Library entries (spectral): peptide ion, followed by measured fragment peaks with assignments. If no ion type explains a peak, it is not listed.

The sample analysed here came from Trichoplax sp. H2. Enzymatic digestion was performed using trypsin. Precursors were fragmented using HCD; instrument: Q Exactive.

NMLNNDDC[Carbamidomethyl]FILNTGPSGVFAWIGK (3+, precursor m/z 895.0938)
129.102/0.46 y(1)-H2O
130.086/0.23 y(1)-NH3
133.042/0.14 imm(C(cam))
147.112/0.31 y(1)
157.096/0.10 internal-GV
159.091/0.33 imm(W)
185.091/0.10 internal-PS
186.122/0.17 y(2)-H2O
187.107/0.08 y(2)-NH3
198.086/0.12 internal-NT-H2O
199.180/0.59 internal-IL-CO
200.138/0.08 internal-LN-CO
204.133/1.00 y(2)
216.096/0.23 internal-NT
218.095/0.66 a(2)
227.174/0.36 internal-IL
228.133/0.27 internal-LN
229.063/0.09 b(2)-NH3
229.093/0.06 internal-NN
242.111/0.11 internal-GPS
246.089/0.62 b(2)
258.121/0.08 internal-AW
311.169/0.08 internal-LNT-H2O
317.216/0.52 y(3)
329.180/0.10 internal-LNT
341.179/0.14 internal-PSGV
342.145/0.10 b(3)-NH3
345.104/0.07 internal-NDD
359.173/0.55 b(3)
405.190/0.12 internal-FAW
423.131/0.08 internal-DC[Carbamidomethyl]F
459.144/0.08 internal-NNDD
488.252/0.07 internal-PSGVF
503.295/0.43 y(4)
531.289/0.28 y(10)++
574.333/0.24 y(5)
721.401/0.46 y(6)
817.313/0.08 b(7)
877.490/0.26 y(8)
960.317/0.10 b(8)-NH3
964.523/0.15 y(9)
977.339/0.12 b(8)
1061.574/0.55 y(10)
1118.592/0.48 y(11)
1124.400/0.17 b(9)
1237.494/0.08 b(10)
1315.671/0.10 y(13)-H2O
1333.688/0.28 y(13)
1429.755/0.09 y(14)-NH3
1446.771/0.10 y(14)
Confidence: high, 99%

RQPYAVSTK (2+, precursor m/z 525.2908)
74.061/0.33 imm(T)
84.045/0.02 imm(Q-NH3)
84.081/0.62 imm(K-NH3)
101.108/0.07 imm(K)
112.087/0.03 imm(R-NH3)
129.102/0.86 y(1)-H2O
129.112/0.03 a(1)
130.086/0.57 y(1)-NH3
147.113/1.00 y(1)
161.092/0.02 internal-ST-CO
169.097/0.02 internal-VS-H2O
171.076/0.03 internal-ST-H2O
187.108/0.03 internal-VS
189.088/0.03 internal-ST
226.118/0.07 internal-QP
230.150/0.19 y(2)-H2O
231.133/0.02 y(2)-NH3
248.160/0.59 y(2)
268.139/0.04 b(2)-NH3
273.145/0.10 b(4)++
285.167/0.20 b(2)
300.152/0.05 b(5)-NH3++
308.664/0.12 b(5)++
317.181/0.03 y(3)-H2O
335.192/0.56 y(3)
358.196/0.03 b(6)++
392.708/0.09 b(7)-H2O++
401.718/0.02 b(7)++
431.229/0.02 internal-PYAV
434.261/0.09 y(4)
505.300/0.04 y(5)
516.286/0.16 prec-H2O++
516.782/0.16 prec-NH3++
545.286/0.15 b(4)
588.327/0.10 a(5)
599.287/0.03 b(5)-NH3
616.321/0.68 b(5)
687.392/0.38 a(6)
698.363/0.04 b(6)-NH3
715.388/0.60 b(6)
765.409/0.09 y(7)
774.427/0.13 a(7)
784.408/0.12 b(7)-H2O
802.423/0.46 b(7)
875.472/0.23 a(8)
885.457/0.04 b(8)-H2O
903.467/0.16 b(8)
Confidence: high, 99%

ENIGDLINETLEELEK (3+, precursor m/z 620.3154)
129.102/0.32 y(1)-H2O
130.085/0.20 y(1)-NH3
147.112/0.41 y(1)
187.143/0.34 internal-TL-CO
197.126/0.07 internal-TL-H2O
199.179/0.17 internal-LI-CO
200.138/0.16 internal-NI-CO
201.122/0.17 internal-DL-CO
215.137/0.28 internal-TL
216.097/0.26 a(2)
225.123/0.06 internal-LE-H2O
226.081/0.88 b(2)-H2O
227.064/0.06 b(2)-NH3
227.173/0.07 internal-LI
228.133/0.19 internal-NI
229.116/0.09 internal-DL
241.079/0.05 internal-EE-H2O
243.132/0.30 internal-LE
244.091/1.00 b(2)
258.143/0.35 y(2)-H2O
259.091/0.16 internal-EE
276.154/0.31 y(2)
286.138/0.88 internal-IGD
327.128/0.16 internal-NET-H2O
339.163/0.30 b(3)-H2O
345.135/0.04 internal-NET
354.162/0.09 internal-LEE-H2O
357.175/0.23 b(3)
371.227/0.16 y(3)-H2O
372.174/0.30 internal-LEE
389.237/0.31 y(3)
396.184/0.08 b(4)-H2O
399.221/0.26 internal-IGDL
473.222/0.06 internal-ETLE
500.268/0.09 y(4)-H2O
511.211/0.45 b(5)-H2O
518.279/0.51 y(4)
529.222/0.21 b(5)
614.309/0.18 prec-H2O+++
624.293/0.09 b(6)-H2O
625.280/0.39 b(6)-NH3
629.309/0.25 y(5)-H2O
642.303/0.43 b(6)
647.320/0.89 y(5)
737.377/0.07 b(7)-H2O
738.365/0.08 b(7)-NH3
755.392/0.15 b(7)
760.404/0.90 y(6)
861.452/0.87 y(7)
972.491/0.06 y(8)-H2O
1086.534/0.16 y(9)-H2O
1087.511/0.25 y(9)-NH3
1104.533/0.55 y(9)
Confidence: high, 99%